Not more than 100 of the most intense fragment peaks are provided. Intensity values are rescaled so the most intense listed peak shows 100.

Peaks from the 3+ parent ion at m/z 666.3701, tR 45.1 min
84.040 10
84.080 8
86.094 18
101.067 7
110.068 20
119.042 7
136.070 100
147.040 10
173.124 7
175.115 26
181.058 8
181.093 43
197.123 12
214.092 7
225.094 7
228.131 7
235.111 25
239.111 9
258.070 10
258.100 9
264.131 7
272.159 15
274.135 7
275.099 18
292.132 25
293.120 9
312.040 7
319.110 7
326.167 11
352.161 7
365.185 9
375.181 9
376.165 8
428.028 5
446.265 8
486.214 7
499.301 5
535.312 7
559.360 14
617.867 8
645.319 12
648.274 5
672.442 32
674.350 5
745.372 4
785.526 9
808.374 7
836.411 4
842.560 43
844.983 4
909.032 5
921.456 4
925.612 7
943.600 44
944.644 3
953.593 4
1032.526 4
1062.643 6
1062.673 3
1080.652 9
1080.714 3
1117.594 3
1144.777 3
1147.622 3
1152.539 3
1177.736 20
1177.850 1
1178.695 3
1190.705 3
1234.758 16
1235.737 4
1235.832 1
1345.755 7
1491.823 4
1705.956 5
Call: YQLTEQGPHTGIIIASLR
ID confidence: 0.99
Formula: C89H145N25O27
Precursor error: +7.2 ppm
Neutral mass: 1996.088 Da
Order not shown by the fragments: Y1-Q2, L3-T4, E5-Q6, A15-L17
Matched peaks: 86.094 -> immonium L/I; 175.115 -> y1; 239.111 -> HT internal; 264.131 -> a2; 272.159 -> TGI internal; 275.099 -> b2-NH3; 292.132 -> b2; 446.265 -> y4; 559.360 -> y5; 617.867 -> y12++; 672.442 -> y6; 745.372 -> b6-H2O; 785.526 -> y7; 842.560 -> y8; 844.983 -> y16-NH3++; 925.612 -> y9-H2O; 943.600 -> y9; 1062.643 -> y10-H2O; 1080.652 -> y10; 1177.736 -> y11; 1234.758 -> y12; 1345.755 -> y13-NH3; 1491.823 -> y14; 1705.956 -> y16

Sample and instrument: Protease used: trypsin.